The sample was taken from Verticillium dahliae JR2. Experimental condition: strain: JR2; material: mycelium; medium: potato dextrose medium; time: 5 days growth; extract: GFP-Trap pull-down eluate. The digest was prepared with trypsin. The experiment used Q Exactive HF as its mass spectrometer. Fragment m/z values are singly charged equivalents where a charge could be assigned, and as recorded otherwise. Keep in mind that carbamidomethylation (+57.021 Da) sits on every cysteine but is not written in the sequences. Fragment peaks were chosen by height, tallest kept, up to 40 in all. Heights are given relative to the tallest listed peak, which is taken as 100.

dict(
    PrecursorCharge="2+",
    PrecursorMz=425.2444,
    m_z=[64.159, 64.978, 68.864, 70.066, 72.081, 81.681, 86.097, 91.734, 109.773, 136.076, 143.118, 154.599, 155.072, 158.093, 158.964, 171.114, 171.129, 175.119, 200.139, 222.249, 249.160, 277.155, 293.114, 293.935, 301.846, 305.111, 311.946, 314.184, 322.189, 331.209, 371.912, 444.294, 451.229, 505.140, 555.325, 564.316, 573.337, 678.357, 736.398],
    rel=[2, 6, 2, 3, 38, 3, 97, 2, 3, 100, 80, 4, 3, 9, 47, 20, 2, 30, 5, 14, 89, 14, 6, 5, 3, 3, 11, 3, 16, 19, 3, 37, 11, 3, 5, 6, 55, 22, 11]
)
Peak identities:
| m/z | ion |
|---|---|
| 72.081 | V immonium |
| 86.097 | L/I immonium |
| 136.076 | Y immonium |
| 143.118 | IG-CO internal |
| 158.093 | y1-NH3 |
| 171.114 | IG internal |
| 175.119 | y1 |
| 249.160 | a2 |
| 277.155 | b2 |
| 293.114 | YE internal |
| 314.184 | y3-NH3 |
| 331.209 | y3 |
| 444.294 | y4 |
| 555.325 | y5-H2O |
| 573.337 | y5 |
| 736.398 | y6 |
Best hit: LYEIGVR
Confidence in the match: confident, 99%
PTMs: none; Chemical formula: C39H64N10O11; Matched intensity: 77%; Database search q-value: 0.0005; Source protein: Pyruvate decarboxylase (BJF96_g10023, A0A2J8D0J1); Position in protein: 23-29; Species: Verticillium dahliae; Order not fixed by the main ion series: G5-V6